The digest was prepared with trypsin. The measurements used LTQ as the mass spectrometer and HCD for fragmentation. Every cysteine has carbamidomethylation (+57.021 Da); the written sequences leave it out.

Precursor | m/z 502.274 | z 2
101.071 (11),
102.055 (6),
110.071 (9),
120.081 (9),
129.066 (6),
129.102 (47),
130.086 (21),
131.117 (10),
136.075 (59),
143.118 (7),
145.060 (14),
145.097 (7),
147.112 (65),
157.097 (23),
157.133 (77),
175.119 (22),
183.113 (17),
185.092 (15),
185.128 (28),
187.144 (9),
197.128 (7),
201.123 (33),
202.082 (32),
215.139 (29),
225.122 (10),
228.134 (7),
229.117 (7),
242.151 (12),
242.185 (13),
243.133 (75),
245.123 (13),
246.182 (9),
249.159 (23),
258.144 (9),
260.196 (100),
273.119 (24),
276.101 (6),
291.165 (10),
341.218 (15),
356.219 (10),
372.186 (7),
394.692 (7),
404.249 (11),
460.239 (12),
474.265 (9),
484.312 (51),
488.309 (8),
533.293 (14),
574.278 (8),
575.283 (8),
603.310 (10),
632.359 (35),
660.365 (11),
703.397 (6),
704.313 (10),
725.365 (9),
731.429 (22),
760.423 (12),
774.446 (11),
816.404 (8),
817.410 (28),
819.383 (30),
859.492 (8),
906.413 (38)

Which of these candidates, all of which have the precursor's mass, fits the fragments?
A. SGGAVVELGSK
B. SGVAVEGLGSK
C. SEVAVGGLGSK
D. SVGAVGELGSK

(A)
Tally of matched b and y ions: 11 for A, 6 for B, 3 for C and 5 for D.

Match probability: 0.99
Fragment assignments:
147.112 → y1
291.165 → y3
404.249 → y4
533.293 → y5
632.359 → y6
731.429 → y7
859.492 → y9
145.060 → b2
202.082 → b3
273.119 → b4
372.186 → b5
129.102 → y1-18
130.086 → y1-17
258.144 → y5-18(2+)
245.123 → a4
228.134 → internal GAV
102.055 → Imm-E